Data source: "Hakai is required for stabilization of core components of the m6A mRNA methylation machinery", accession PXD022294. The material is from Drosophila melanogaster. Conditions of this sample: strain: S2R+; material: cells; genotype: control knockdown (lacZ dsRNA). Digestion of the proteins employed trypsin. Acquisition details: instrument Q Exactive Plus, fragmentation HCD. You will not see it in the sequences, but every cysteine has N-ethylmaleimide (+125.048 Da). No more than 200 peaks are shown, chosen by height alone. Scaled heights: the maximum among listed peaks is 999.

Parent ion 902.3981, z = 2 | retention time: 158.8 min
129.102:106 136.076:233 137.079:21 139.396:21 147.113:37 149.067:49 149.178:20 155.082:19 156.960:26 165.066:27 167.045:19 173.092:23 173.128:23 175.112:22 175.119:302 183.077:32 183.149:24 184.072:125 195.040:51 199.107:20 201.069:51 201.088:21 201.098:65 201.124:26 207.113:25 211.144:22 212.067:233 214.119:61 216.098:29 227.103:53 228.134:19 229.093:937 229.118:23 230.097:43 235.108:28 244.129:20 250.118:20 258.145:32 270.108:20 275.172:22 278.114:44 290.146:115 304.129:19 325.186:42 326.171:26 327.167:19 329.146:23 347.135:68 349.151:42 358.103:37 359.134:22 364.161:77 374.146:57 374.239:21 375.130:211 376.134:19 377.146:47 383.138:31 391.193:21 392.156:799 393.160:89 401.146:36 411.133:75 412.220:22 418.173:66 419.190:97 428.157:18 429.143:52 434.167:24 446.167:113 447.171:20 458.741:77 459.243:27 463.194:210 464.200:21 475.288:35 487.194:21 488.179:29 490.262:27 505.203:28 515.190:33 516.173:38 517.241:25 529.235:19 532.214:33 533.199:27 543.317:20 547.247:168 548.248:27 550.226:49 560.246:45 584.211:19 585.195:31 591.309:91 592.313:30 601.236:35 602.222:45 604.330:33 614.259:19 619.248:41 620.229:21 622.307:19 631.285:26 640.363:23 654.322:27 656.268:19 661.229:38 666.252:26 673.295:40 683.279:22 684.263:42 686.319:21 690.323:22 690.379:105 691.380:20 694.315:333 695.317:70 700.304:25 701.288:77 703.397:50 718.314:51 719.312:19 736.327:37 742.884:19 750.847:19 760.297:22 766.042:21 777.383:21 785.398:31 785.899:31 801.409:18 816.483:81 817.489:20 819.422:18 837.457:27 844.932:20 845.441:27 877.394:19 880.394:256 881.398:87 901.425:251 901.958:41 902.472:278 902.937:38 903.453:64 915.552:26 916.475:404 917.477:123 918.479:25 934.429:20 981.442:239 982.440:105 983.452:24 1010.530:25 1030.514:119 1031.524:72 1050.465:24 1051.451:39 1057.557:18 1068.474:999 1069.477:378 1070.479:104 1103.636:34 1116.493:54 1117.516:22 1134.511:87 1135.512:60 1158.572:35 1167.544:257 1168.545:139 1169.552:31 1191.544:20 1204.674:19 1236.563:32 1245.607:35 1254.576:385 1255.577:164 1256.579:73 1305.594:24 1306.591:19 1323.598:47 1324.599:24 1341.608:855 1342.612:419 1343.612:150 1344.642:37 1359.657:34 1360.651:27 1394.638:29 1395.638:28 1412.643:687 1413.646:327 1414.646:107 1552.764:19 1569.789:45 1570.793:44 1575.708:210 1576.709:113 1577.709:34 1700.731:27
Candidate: NNYASSVSTWFQEDR (99%)
Formula: C78H110N22O28; Calculated monoisotopic mass: 1802.7860 Da; Order taken from the database: none
Peaks accounted for: 136.08 = imm. Y | 137.08 = imm. Y isotope | 175.12 = y1 | 201.10 = a2 | 207.11 = internal-YA-CO | 212.07 = b2-NH3 | 229.09 = b2 | 230.10 = b2 isotope | 235.11 = internal-YA | 250.12 = internal-NY-CO | 278.11 = internal-NY | 290.15 = y2 | 349.15 = internal-NYA | 364.16 = a3 | 374.15 = b3-H2O | 375.13 = b3-NH3 | 376.13 = b3-NH3 isotope | 392.16 = b3 | 393.16 = b3 isotope | 419.19 = y3 | 446.17 = b4-NH3 | 447.17 = b4-NH3 isotope | 463.19 = b4 | 464.20 = b4 isotope | 529.24 = y4-H2O | 532.21 = b5-H2O | 533.20 = b5-NH3 | 547.25 = y4 | 548.25 = y4 isotope | 550.23 = b5 | 619.25 = b6-H2O | 620.23 = b6-NH3 | 694.32 = y5 | 695.32 = y5 isotope | 718.31 = b7-H2O | 719.31 = b7-H2O isotope | 736.33 = b7 | 880.39 = y6 | 881.40 = y6 isotope | 981.44 = y7 | 982.44 = y7 isotope | 1050.47 = y8-H2O | 1051.45 = y8-NH3 | 1068.47 = y8 | 1069.48 = y8 isotope | 1070.48 = y8 2nd isotope | 1167.54 = y9 | 1168.55 = y9 isotope | 1169.55 = y9 2nd isotope | 1236.56 = y10-H2O | 1254.58 = y10 | 1255.58 = y10 isotope | 1256.58 = y10 2nd isotope | 1323.60 = y11-H2O | 1324.60 = y11-H2O isotope | 1341.61 = y11 | 1342.61 = y11 isotope | 1343.61 = y11 2nd isotope | 1394.64 = y12-H2O | 1395.64 = y12-H2O isotope | 1412.64 = y12 | 1413.65 = y12 isotope | 1414.65 = y12 2nd isotope | 1575.71 = y13 | 1576.71 = y13 isotope | 1577.71 = y13 2nd isotope